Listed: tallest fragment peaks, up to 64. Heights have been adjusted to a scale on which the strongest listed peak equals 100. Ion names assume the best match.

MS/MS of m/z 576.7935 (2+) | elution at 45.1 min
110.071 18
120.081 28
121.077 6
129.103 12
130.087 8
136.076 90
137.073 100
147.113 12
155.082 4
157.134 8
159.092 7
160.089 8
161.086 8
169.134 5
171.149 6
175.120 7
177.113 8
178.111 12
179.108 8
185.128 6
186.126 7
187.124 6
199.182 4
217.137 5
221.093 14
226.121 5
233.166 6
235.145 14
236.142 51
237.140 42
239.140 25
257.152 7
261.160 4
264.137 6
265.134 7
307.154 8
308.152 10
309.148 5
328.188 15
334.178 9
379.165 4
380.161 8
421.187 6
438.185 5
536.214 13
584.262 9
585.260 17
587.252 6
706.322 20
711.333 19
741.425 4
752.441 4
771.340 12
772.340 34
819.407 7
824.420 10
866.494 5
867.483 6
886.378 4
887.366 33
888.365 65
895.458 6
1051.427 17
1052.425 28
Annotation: {"y1": 147.11, "y4": 421.19, "y5": 536.21, "y7": 706.32, "y8": 819.41, "b2": 221.09, "b3": 334.18, "y1-H2O": 129.10, "y1-NH3": 130.09, "y2-H2O": 186.13, "imm. Y": 136.08}
Candidates: {"YGLLGLN[Deamidated]GC[Carbamidomethyl]GK": "very likely"}
Modifications: deamidation on N7 and carbamidomethylation on C9 | Formula: C50H81N13O16S | Matched intensity: 21% | Bond coverage: 6 of 10 | Protein: ABC transporter F family member 1 (ABCF1, Q9FJH6) | Precursor neutral mass: 1151.572 Da | Order not fixed by the main ion series: Y1-G2, G5-L6, G8-G10

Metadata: The specimen is from Arabidopsis thaliana. Thylakoid proteins reduced (TCEP), alkylated (iodoacetamide), trypsin in-solution digest, C18 desalting; nano-LC (Ultimate 3000, PepMap C18) on Orbitrap Exploris 240 with a long acetonitrile gradient; 15N metabolic labelling for turnover. Sample conditions: strain: Col-0; genotype: wild type; treatment: 15N metabolic labelling. Proteolysis: trypsin. Fragmentation was carried out by HCD, with Orbitrap Exploris 240 as the instrument.